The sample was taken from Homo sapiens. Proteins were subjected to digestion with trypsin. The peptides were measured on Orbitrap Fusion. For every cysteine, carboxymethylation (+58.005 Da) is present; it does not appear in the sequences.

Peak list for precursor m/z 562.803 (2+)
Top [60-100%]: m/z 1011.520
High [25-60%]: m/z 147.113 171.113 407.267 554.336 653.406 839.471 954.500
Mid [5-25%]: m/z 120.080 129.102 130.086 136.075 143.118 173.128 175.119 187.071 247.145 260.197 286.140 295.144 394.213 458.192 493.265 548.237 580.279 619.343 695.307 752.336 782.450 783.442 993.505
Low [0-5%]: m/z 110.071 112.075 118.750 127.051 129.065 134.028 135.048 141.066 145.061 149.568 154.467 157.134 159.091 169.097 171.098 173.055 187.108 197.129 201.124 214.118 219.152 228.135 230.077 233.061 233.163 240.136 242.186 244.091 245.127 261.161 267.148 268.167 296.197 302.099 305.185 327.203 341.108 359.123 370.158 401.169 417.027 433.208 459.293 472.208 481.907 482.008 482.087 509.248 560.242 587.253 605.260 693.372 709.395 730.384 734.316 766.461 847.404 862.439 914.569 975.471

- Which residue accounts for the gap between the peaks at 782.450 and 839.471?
  They sit 57.021 apart, and that matches glycine (G) (residue mass 57.021).

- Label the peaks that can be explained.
  y1 (147.113); y2 (260.197); y3 (407.267); y4 (554.336); y5 (653.406); y5^2+ (327.203); y6 (782.450); y7 (839.471); y8 (954.500); y9 (1011.520); b2 (171.113); b3 (286.140); b5 (472.208); y1-H2O (129.102); y1-NH3 (130.086); y2-H2O (242.186); y9-H2O (993.505); b8-H2O (847.404); a2 (143.118); int(GD-CO) (145.061); int(GD) (173.055); int(GE) (187.071); int(VF-CO) (219.152); int(GDG) (230.077); int(VF) (247.145); int(FL) (261.161); int(FF) (295.144); int(DGE) (302.099); int(GDGE) (359.123); int(VFF) (394.213); int(DGEV) (401.169); int(GEVF) (433.208); imm(F) (120.080)

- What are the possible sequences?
  LGDGEVFFLK [confident, 99%]

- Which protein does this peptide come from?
  Rho GTPase-activating protein 10 (ARHGAP10, A1A4S6), residues 313 to 322.

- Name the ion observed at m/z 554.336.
  m/z 554.336 is y4: the last 4 residues (FFLK), charge 1+.